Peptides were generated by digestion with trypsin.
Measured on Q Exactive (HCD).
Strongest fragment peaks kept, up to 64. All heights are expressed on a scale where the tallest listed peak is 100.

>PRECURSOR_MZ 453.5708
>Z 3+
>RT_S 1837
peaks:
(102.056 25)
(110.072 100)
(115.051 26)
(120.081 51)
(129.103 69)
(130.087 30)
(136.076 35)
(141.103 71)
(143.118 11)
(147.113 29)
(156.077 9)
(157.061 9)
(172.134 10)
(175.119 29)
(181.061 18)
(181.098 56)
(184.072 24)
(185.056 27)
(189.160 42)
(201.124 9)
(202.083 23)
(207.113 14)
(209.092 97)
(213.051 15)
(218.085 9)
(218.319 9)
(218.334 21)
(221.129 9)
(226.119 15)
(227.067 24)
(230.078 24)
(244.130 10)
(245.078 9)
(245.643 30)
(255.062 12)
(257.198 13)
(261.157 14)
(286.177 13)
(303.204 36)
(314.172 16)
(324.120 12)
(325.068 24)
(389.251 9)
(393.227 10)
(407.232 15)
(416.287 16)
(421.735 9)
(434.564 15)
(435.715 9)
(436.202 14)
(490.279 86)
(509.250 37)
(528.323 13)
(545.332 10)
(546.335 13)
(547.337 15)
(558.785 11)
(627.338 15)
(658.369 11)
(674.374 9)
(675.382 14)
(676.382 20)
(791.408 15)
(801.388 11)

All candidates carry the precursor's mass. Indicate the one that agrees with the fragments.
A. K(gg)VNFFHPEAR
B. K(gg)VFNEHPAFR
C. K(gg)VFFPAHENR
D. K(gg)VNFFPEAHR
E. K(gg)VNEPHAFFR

Option B, K(gg)VFNEHPAFR.

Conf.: 0.99
Interpreted peaks:
imm E	102.056
imm H	110.072
imm F	120.081
y1	175.119
y4(2+)	245.643
y5(2+)	314.172
y3	393.227
y7(2+)	435.715
y4	490.279
y8(2+)	509.250
y9(2+)	558.785
y5	627.338